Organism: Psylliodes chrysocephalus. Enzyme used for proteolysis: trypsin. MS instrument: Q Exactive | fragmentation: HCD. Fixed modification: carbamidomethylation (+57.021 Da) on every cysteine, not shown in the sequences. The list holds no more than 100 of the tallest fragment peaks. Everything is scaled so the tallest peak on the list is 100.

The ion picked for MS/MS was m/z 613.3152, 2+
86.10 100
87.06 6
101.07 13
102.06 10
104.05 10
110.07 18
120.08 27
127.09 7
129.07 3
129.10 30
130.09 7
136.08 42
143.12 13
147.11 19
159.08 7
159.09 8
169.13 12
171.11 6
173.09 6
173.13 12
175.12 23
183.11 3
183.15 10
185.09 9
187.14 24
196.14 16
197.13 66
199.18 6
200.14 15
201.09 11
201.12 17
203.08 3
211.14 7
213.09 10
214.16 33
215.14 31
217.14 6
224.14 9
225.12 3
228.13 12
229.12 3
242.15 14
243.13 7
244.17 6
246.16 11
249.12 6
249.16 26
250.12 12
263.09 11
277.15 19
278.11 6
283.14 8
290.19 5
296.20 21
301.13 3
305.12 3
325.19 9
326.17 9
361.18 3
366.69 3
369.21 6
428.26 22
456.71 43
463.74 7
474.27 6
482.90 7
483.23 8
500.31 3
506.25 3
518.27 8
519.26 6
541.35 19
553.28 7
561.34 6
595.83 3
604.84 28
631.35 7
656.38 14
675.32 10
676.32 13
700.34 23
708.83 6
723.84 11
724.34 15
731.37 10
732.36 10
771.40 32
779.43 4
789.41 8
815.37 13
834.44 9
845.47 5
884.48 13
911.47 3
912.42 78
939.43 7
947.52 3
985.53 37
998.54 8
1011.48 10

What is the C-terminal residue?
That is arginine (R).

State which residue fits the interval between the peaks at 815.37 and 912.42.
The interval measures 97.05 and matches proline (P), residue mass 97.05.

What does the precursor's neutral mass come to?
A neutral mass of 1224.616 Da follows from (m/z − 1.00728) × 2.

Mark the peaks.
86.10 -> Imm-L/I; 87.06 -> Imm-N; 120.08 -> Imm-F; 136.08 -> Imm-Y; 175.12 -> y1; 187.14 -> a2; 197.13 -> b2-H2O; 215.14 -> b2; 296.20 -> b3-H2O; 456.71 -> y7(2+); 506.25 -> y8(2+); 700.34 -> y5; 815.37 -> y6; 912.42 -> y7; 1011.48 -> y8

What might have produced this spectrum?
ITVPDFTNYR (confidence 0.99)

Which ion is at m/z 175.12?
You are looking at y1 at m/z 175.12, which corresponds to the last residue (R), charge 1+.

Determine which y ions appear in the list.
y1, y5, y6, y7 and y8.

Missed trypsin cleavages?
Zero.